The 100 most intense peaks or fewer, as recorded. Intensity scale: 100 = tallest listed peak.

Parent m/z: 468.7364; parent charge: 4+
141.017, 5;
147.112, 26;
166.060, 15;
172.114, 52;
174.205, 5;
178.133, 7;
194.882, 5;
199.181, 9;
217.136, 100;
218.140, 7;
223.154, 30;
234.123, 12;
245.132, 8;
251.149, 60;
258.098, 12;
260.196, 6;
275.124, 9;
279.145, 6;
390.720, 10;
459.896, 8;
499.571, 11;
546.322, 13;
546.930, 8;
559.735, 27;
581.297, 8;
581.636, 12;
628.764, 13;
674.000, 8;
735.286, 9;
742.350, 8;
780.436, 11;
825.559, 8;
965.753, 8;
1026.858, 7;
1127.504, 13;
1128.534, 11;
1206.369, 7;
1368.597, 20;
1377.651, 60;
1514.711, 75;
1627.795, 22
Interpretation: MIIHHLDECPHSQALK
Match confidence: 99%
PTMs: none
Elemental formula: C81H130N24O23S2
Monoisotopic mass: 1870.9182 Da
Mass error: -0.9 ppm
Backbone bonds with an ion: 8 of 15
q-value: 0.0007
Species: Homo sapiens
Peptide ends: one end was not made by the enzyme
Order not fixed by the main ion series: M1-I2, H5-L6, D7-C9, P10-H11, S12-A14
Assignments:
217.136  a2
1514.711  y13
1377.651  y12
251.149  int(IH)
223.154  int(IH-28)
147.112  y1
1627.795  y14
546.322  y5
1127.504  y10
780.436  y7
390.720  y7^2
275.124  int(HH)
245.132  b2
218.140  a2 iso1
260.196  y2

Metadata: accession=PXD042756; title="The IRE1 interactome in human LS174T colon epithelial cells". Organism: Homo sapiens. Sample details: strain: LS174T; material: colon epithelial cell line. The proteins were cleaved with trypsin. The experiment used Q Exactive as its mass spectrometer. Where isotope peaks gave a fragment's charge, it was converted to its singly charged m/z.